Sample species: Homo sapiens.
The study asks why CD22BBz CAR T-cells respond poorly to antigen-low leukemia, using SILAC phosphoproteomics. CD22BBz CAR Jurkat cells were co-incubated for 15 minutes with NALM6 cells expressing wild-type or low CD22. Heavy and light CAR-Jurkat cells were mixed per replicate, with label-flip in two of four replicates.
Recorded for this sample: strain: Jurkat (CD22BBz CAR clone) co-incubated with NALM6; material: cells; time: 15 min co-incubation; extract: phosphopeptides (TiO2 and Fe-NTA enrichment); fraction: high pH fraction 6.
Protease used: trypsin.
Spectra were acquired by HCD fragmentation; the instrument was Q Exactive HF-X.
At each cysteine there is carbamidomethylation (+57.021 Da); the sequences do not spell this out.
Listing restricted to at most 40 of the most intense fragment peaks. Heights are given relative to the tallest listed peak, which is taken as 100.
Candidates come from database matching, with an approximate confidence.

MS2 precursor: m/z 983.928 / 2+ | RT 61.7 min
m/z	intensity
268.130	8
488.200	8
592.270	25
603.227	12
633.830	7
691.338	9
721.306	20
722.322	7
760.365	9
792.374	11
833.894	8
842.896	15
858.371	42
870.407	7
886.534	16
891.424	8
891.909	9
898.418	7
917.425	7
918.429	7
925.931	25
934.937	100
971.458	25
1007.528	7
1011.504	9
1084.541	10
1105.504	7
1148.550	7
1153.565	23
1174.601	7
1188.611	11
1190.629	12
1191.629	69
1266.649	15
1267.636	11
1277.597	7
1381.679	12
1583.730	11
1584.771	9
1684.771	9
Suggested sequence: SPTSDDIS[Phospho]LLHESQSDR
Match confidence: 0.99
Elemental formula: C76H124N23O36P; Explained intensity: 63%; Bond coverage: 7 of 16; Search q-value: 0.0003; Protein: RING finger protein 11 (RNF11, Q9Y3C5); Order not fixed by the main ion series: S1-D5, I7-S8, S13-R17
Labelled peaks: precursor-H3PO4++ at 934.937, y7+ at 858.371, y8+ at 971.458, y5+ at 592.270, y10-H3PO4+ at 1153.565, y6+ at 721.306, y11-H3PO4+ at 1266.649, y15-H3PO4++ at 842.896, b6+ at 603.227, y12-H3PO4+ at 1381.679, y14-H3PO4+ at 1583.730, y14-H3PO4++ at 792.374, y9+ at 1084.541, b10-H3PO4+ at 1011.504, y15-H3PO4+ at 1684.771, y12-H3PO4++ at 691.338, y16-H3PO4++ at 891.424, b3-H2O+ at 268.130, b5+ at 488.200, b12-H3PO4+ at 1277.597, b9-H3PO4+ at 898.418, y11-H3PO4++ at 633.830